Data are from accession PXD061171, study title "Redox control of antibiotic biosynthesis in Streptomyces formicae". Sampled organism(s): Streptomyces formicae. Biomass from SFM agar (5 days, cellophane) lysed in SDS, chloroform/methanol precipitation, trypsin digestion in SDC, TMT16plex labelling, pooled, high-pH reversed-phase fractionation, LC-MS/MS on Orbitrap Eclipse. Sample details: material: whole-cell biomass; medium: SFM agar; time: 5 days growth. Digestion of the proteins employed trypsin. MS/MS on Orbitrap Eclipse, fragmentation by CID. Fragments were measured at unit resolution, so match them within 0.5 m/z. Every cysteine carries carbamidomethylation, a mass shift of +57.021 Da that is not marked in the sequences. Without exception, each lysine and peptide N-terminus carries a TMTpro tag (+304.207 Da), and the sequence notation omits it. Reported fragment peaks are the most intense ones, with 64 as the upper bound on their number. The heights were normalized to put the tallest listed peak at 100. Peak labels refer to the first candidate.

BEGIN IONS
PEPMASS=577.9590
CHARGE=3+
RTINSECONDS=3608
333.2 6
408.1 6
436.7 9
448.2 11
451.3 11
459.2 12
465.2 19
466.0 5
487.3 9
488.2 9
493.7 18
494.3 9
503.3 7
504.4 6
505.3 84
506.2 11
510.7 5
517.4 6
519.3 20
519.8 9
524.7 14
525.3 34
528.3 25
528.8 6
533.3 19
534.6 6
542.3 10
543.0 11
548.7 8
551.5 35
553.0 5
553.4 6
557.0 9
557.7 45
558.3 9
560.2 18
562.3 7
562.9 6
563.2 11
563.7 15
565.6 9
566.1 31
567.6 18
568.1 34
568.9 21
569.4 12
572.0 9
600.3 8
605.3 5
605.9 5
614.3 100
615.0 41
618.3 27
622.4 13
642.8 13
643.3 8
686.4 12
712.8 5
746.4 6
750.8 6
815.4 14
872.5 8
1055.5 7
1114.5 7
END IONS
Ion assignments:
mz,ion
333.2,y3
448.2,y4
505.3,y5
618.3,y6
746.4,y7
459.2,y10(2+)
686.4,b3
815.4,b4
872.5,b5
493.7,b7(2+)
1114.5,b8
557.7,b8(2+)
614.3,b9(2+)
642.8,b10(2+)
750.8,b12(2+)
487.3,y5-H2O
488.2,y5-NH3
600.3,y6-H2O
605.3,b9-H2O(2+)
572.0,p-H2O(3+)
506.2,y5 iso1
Proposed sequence: FYAEGGGQIGDTGR
ID confidence: 99%
Modifications: only the fixed ones
Formula: C69[13C]7H115N19[15N]2O25
Mass error: +0.2 ppm
Matched intensity: 42%
Cleavages seen: 9 of 13
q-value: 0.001
Protein: Alanine--tRNA ligase (alaS, A0A291Q3J4)
Protein's organism: Streptomyces formicae
Termini: one end was not made by the enzyme
Order not fixed by the main ion series: F1-A3, G13-R14